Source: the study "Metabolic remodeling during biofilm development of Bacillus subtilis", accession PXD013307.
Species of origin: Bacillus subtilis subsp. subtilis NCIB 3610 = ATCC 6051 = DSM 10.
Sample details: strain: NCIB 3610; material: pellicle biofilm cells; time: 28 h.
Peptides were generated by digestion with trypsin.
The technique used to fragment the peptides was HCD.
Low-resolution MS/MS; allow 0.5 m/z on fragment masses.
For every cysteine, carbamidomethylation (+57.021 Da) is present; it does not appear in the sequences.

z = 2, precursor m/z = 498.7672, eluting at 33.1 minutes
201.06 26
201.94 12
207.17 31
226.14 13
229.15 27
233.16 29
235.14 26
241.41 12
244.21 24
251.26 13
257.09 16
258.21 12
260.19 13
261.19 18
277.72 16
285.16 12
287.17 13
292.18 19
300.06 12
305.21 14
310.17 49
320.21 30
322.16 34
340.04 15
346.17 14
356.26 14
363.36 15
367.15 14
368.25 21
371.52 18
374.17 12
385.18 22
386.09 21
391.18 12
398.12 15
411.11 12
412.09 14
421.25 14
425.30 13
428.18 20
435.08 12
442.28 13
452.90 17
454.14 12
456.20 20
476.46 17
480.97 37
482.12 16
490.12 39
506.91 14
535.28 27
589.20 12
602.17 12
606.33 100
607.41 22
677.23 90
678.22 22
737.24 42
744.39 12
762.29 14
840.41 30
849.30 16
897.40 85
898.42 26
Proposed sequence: VGYAANVFR
ID confidence: 99%
Theoretical neutral mass: 995.5189 Da | Precursor error: +1.0 ppm | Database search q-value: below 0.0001 | Protein's organism: Bacillus subtilis | Order not fixed by the main ion series: F8-R9
Assigned peaks:
- 292.18: a3
- 320.21: b3
- 322.16: y2
- 391.18: b4
- 421.25: y3
- 490.12: prec-H2O(2+)
- 535.28: y4
- 606.33: y5
- 607.41: y5 iso1
- 677.23: y6
- 678.22: y6 iso1
- 840.41: y7
- 897.40: y8
- 898.42: y8 iso1